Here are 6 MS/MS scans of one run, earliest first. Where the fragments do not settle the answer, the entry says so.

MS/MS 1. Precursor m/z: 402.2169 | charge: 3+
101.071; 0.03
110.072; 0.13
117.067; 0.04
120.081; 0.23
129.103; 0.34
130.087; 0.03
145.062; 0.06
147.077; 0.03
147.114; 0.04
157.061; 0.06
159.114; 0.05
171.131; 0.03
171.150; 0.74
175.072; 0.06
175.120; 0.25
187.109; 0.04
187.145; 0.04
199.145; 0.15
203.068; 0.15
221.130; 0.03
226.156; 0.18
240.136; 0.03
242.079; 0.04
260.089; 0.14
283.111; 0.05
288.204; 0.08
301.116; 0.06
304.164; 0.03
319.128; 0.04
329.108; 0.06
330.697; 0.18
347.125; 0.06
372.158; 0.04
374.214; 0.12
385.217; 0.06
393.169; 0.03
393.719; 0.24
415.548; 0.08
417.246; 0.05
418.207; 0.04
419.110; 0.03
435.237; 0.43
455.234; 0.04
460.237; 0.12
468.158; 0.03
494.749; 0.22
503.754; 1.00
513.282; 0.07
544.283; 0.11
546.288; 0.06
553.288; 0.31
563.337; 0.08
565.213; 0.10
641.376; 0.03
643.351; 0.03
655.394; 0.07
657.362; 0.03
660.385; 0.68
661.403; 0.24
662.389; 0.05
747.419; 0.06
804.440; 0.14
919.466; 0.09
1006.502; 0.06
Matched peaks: 175.12 = y1, 435.24 = y3, 563.34 = y4, 660.39 = y5, 330.70 = y5^2, 747.42 = y6, 374.21 = y6^2, 804.44 = y7, 919.47 = y8, 460.24 = y8^2, 1006.50 = y9, 503.75 = y9^2, 553.29 = y10^2, 199.15 = b2, 418.21 = y3-17, 393.72 = y7-18^2, 494.75 = y9-18^2, 544.28 = y10-18^2, 171.15 = a2, 117.07 = internal GS-28, 145.06 = internal GS, 159.11 = internal VS-28, 175.07 = internal SD-28, 187.11 = internal VS, 203.07 = internal SD, 226.16 = internal PK, 242.08 = internal SDG-18, 260.09 = internal SDG
Peptide call: VVSDGSPKPYR
Est. probability: 99%

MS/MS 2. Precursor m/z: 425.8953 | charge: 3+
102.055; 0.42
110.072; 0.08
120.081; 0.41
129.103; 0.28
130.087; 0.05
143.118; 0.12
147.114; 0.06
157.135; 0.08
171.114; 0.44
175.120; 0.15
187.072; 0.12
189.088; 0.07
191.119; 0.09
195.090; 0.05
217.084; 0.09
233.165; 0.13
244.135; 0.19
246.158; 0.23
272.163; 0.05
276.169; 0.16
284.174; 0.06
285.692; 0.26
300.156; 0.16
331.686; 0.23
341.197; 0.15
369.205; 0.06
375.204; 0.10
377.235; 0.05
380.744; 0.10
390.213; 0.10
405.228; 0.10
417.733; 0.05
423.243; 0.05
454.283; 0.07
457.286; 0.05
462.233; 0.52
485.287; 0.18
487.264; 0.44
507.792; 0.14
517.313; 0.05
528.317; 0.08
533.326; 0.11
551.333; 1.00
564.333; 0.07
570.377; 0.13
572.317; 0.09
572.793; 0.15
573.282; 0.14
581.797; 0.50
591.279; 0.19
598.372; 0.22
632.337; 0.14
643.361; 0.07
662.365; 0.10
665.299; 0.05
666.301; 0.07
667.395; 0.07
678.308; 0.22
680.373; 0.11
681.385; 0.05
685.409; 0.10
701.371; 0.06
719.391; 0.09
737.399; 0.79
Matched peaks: 175.12 = y1, 246.16 = y2, 375.20 = y3, 462.23 = y4, 591.28 = y5, 678.31 = y6, 581.80 = y11^2, 171.11 = b2, 485.29 = b5, 598.37 = b6, 685.41 = b7, 572.79 = y11-18^2, 573.28 = y11-17^2, 667.40 = b7-18, 143.12 = a2, 570.38 = a6, 272.16 = internal TGL, 102.06 = E immonium
Peptide call: IGRTGLSESEAR
Est. probability: 99%

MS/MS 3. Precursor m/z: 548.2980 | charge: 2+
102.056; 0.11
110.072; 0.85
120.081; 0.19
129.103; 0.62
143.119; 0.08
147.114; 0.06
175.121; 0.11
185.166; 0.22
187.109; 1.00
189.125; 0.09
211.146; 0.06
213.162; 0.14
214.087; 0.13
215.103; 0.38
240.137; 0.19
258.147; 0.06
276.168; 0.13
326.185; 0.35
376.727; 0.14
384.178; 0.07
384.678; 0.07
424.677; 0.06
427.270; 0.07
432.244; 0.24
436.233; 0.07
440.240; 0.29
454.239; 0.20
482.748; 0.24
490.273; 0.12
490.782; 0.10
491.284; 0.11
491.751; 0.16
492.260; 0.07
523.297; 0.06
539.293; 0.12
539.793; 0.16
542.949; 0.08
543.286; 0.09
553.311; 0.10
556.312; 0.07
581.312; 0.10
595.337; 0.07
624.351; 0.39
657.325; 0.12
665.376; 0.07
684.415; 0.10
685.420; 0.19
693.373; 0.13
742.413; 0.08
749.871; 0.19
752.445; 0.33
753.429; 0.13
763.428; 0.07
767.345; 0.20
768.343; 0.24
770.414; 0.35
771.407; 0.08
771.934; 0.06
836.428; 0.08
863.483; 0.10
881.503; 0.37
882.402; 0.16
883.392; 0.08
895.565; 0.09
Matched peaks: 189.13 = y2, 326.19 = y3, 553.31 = y5, 624.35 = y6, 752.45 = y7, 376.73 = y7^2, 881.50 = y8, 490.78 = y9^2, 215.10 = b2, 543.29 = b5, 657.33 = b6, 770.41 = b7, 454.24 = b8^2, 482.75 = b9^2, 863.48 = y8-18, 432.24 = y8-18^2, 187.11 = a2, 742.41 = a7, 539.29 = precursor-18^2, 240.14 = internal EK-18, 258.15 = internal EK, 427.27 = internal KANL, 436.23 = internal ANLH, 102.06 = E immonium, 110.07 = H immonium, 491.28 = y9^2 13C, 539.79 = precursor-18^2 13C
Peptide call: DVEKANLHGL
Est. probability: 99%

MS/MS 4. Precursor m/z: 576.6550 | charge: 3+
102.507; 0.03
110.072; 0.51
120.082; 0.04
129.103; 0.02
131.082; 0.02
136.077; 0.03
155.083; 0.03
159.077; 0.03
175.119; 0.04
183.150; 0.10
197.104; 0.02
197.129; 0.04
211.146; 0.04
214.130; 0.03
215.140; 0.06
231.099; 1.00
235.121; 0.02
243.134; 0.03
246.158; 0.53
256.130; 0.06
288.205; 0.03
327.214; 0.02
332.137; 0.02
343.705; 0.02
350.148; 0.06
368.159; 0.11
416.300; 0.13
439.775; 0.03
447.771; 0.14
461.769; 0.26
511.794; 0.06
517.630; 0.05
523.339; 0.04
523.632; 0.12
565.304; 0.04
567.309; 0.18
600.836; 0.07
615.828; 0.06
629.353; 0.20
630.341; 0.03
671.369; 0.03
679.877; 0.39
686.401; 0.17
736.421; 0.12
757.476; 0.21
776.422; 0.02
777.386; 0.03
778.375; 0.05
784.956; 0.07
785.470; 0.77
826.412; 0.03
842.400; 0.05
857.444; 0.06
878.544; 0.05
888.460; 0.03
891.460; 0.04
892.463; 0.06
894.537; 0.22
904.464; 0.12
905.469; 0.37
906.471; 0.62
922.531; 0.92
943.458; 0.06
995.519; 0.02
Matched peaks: 416.30 = y3, 600.84 = y10^2, 629.35 = y11^2, 679.88 = y12^2, 736.42 = y13^2, 784.96 = y14^2, 523.63 = y14^3, 159.08 = b2, 256.13 = b3, 129.10 = y1-18, 671.37 = y12-17^2, 776.42 = y14-17^2, 131.08 = a2
Peptide call: TGPLTGPSTDRLDIRK picked at isotope +1
Est. probability: 85%

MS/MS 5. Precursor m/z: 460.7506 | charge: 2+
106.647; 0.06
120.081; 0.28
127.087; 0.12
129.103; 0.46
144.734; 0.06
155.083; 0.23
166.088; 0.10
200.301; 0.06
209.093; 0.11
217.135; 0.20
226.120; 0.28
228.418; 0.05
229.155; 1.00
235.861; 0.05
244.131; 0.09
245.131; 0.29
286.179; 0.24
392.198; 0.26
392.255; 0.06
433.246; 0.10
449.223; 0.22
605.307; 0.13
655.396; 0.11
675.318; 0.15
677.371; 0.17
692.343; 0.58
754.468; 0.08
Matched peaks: 229.16 = y2, 286.18 = y3, 433.25 = y4, 677.37 = y6, 244.13 = b2, 692.34 = b6, 226.12 = b2-18, 675.32 = b6-17, 127.09 = internal GP-28, 155.08 = internal GP, 217.14 = internal PF-28, 245.13 = internal PF, 392.20 = internal PFF, 449.22 = internal PFFG, 120.08 = F immonium
Peptide call: DKPFFGPL
Est. probability: 95%

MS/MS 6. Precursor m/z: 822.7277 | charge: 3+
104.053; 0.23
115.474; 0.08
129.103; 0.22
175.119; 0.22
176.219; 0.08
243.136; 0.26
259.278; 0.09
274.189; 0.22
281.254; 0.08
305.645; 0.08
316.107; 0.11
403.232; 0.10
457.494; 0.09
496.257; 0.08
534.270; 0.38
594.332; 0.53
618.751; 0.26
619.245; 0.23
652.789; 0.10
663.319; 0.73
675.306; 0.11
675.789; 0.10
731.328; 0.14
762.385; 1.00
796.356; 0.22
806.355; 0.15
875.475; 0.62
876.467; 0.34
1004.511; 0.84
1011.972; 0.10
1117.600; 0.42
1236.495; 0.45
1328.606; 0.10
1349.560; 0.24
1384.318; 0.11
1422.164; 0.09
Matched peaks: 175.12 = y1, 274.19 = y2, 403.23 = y3, 534.27 = y4, 663.32 = y5, 762.39 = y6, 875.48 = y7, 1004.51 = y8, 1117.60 = y9, 806.36 = b7, 1236.50 = b11, 618.75 = b11^2, 796.36 = b14^2, 243.14 = internal EL, 104.05 = M immonium
Peptide call: M(+15.99)NKADMVDDAELLELVEMEVR
Est. probability: 50%
Could also be: MNKADM(+15.99)VDDAELLELVEMEVR (50%)

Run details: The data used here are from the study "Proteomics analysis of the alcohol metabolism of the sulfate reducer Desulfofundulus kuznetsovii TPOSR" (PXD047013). Taxon: Desulfofundulus sp. TPOSR. Sample details: strain: TPOSR (DSM 110707); genome: GCF_011393055.1; material: cells; treatment: methanol (20 mM) as electron donor; time: mid-exponential phase. Digested with trypsin. Mass spectrometer: Orbitrap Exploris 480. Fragmentation method: HCD.